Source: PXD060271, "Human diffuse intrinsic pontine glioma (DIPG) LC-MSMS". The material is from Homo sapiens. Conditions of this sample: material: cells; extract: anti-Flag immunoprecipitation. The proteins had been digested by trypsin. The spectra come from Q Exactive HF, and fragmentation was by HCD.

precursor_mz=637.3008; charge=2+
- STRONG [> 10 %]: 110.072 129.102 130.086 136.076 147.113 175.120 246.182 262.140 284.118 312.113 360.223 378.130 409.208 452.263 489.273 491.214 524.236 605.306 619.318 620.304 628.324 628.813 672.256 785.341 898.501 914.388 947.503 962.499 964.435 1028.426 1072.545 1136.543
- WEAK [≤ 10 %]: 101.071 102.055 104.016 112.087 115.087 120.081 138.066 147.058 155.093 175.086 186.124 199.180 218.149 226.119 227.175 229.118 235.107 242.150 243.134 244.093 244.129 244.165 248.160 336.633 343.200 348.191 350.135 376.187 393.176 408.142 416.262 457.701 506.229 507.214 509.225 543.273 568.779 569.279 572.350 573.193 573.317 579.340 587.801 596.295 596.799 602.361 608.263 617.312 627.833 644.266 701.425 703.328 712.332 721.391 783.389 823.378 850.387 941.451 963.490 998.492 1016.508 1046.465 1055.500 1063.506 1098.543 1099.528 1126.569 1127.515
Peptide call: HC[+71.0371]NM[+15.9949]VLENVK (fairly confident, 90%)
Modified residues: propionamide on C2 and oxidation on M4
Theoretical neutral mass: 1272.5955 Da
Error: -6.6 ppm
Matched intensity: 53%
Bond coverage: 8 of 9
Source protein: Small nuclear ribonucleoprotein Sm D2 (SNRPD2, P62316)
Location: 62-71
Order not shown by the fragments: N3-M4
Peak labels: [(102.055, "imm E"), (110.072, "imm H"), (129.102, "y1-H2O"), (130.086, "y1-NH3"), (147.113, "y1"), (246.182, "y2"), (284.118, "a2"), (312.113, "b2"), (336.633, "b5++"), (343.200, "y3-NH3"), (360.223, "y3"), (393.176, "b6++"), (408.142, "b3-H2O"), (457.701, "b7++"), (489.273, "y4"), (568.779, "y9++"), (569.279, "y9++ 13C"), (573.193, "b4"), (602.361, "y5"), (605.306, "parent-CH4SO++"), (608.263, "b5-CH4SO"), (644.266, "a5"), (672.256, "b5"), (701.425, "y6"), (785.341, "b6"), (850.387, "b7-CH4SO"), (898.501, "y8-CH4SO"), (914.388, "b7"), (962.499, "y8"), (964.435, "b8-CH4SO"), (1028.426, "b8"), (1063.506, "b9-CH4SO"), (1072.545, "y9-CH4SO"), (1127.515, "b9"), (1136.543, "y9")]